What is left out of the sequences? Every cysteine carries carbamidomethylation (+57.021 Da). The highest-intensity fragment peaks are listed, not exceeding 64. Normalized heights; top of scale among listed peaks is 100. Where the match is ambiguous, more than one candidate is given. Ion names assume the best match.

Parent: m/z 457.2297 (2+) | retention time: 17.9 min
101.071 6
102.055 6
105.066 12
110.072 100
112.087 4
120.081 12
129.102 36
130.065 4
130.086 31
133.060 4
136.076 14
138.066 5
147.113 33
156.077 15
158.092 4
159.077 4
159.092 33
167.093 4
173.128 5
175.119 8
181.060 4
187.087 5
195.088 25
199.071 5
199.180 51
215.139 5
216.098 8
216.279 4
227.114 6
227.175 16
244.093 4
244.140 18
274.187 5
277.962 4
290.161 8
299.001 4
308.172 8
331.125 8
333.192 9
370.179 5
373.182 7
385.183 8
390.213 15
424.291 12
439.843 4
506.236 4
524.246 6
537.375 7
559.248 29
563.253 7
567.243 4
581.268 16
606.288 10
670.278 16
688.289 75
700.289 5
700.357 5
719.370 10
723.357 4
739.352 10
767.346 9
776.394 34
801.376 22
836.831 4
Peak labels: y1 = 147.113, y2 = 333.192, y3 = 390.213, y5 = 606.288, y6 = 719.370, y7 = 776.394, b2 = 195.088, b3 = 308.172, b5 = 524.246, b6 = 581.268, b7 = 767.346, y1-H2O = 129.102, y1-NH3 = 130.086, b3-H2O = 290.161, b5-H2O = 506.236, b6-H2O = 563.253, a2 = 167.093, a7 = 739.352, imm E = 102.055, imm H = 110.072, imm W = 159.092
Assignment: HGLSEGWK (prob. 99%)
Calculated monoisotopic mass: 912.4454 Da; Precursor error: -0.6 ppm; Share of listed intensity explained: 48%; Organism: Homo sapiens; Measured neutral mass: 912.445 Da; Peptide ends: one end was not made by the enzyme; Residues the ladder does not order: S4-E5

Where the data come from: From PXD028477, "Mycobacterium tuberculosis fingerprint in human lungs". Species listed for the study: Homo sapiens and Mycobacterium tuberculosis H37Rv. Conditions of this sample: material: exhaled breath condensate; extract: total protein, trypsin digest. Protein cleavage by trypsin. The data come from Q Exactive HF-X.